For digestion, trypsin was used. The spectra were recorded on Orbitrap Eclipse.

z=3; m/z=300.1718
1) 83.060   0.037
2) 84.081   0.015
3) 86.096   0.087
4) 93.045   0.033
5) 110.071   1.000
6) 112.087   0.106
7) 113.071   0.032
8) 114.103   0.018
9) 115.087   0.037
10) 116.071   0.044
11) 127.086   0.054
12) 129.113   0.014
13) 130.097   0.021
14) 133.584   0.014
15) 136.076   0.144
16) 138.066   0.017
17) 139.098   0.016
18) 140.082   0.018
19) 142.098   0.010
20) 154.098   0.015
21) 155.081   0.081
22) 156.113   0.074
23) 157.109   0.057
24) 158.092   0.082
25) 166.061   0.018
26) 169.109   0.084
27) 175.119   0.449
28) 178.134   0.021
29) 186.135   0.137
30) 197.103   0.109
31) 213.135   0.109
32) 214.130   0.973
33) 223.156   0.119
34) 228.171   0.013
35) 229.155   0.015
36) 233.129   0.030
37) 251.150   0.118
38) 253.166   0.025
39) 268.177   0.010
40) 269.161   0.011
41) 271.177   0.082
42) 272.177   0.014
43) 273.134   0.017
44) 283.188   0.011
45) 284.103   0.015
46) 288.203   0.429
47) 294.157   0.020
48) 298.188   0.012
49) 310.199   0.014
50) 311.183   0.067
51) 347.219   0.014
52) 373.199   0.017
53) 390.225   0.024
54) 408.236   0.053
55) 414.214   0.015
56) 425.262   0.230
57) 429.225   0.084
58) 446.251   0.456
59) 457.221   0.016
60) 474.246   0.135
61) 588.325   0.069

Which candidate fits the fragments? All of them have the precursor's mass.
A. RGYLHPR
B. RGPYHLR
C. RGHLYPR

B, RGPYHLR. Ion matches (b and y): 3 for A, 8 for B and 3 for C.

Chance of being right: 0.99
Matched peaks: {"y1": 175.119, "y2": 288.203, "y3": 425.262, "y3++": 213.135, "y4": 588.325, "b2": 214.130, "b3": 311.183, "b4": 474.246, "y1-H2O": 157.109, "y1-NH3": 158.092, "y2-NH3": 271.177, "y3-NH3": 408.236, "b2-NH3": 197.103, "b3-NH3": 294.157, "b4-NH3": 457.221, "a1": 129.113, "a2": 186.135, "a3": 283.188, "a4": 446.251, "internal GP-CO": 127.086, "internal GP": 155.081, "internal HL-CO": 223.156, "internal HL": 251.150, "internal YHL": 414.214, "immonium L/I": 86.096, "immonium H": 110.071, "immonium R-NH3": 112.087, "immonium Y": 136.076}